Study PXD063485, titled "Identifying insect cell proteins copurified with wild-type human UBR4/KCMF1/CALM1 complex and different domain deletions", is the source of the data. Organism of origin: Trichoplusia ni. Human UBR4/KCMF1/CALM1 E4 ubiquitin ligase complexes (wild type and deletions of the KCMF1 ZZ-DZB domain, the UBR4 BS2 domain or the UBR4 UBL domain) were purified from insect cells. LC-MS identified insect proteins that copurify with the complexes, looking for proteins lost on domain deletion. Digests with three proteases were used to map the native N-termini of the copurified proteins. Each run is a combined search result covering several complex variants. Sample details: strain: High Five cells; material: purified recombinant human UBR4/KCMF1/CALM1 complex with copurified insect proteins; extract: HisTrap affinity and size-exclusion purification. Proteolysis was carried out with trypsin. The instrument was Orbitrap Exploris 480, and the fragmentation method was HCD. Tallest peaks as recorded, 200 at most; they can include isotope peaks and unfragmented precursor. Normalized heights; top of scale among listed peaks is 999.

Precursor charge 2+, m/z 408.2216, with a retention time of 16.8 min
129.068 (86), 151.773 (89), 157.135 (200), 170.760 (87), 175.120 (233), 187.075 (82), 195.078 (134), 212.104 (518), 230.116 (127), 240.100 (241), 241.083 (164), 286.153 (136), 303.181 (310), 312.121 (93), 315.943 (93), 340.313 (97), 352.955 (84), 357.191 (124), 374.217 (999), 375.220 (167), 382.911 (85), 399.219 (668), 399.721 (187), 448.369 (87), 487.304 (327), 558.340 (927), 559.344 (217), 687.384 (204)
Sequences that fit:
  QEALAGAR (prob. 99%)
Elemental formula: C33H58N12O12; Theoretical neutral mass: 814.4297 Da; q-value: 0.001; From protein: Spectrin beta chain, non-erythrocytic 1 isoform X1 (LOC113507246, A0A7E5WZP3); Residues: 3323-3330; Taxon: Trichoplusia ni; Residues whose order the peaks leave open: G6-A7
Peak annotations: int(AG) (129.068); y1 (175.120); a2 (230.116); b2-H2O (240.100); b2-NH3 (241.083); y3-NH3 (286.153); y3 (303.181); b3-NH3 (312.121); y4-NH3 (357.191); y4 (374.217); y4 isotope (375.220); parent-H2O++ (399.219); parent-H2O++ isotope (399.721); y5 (487.304); y6 (558.340); y6 isotope (559.344); y7 (687.384)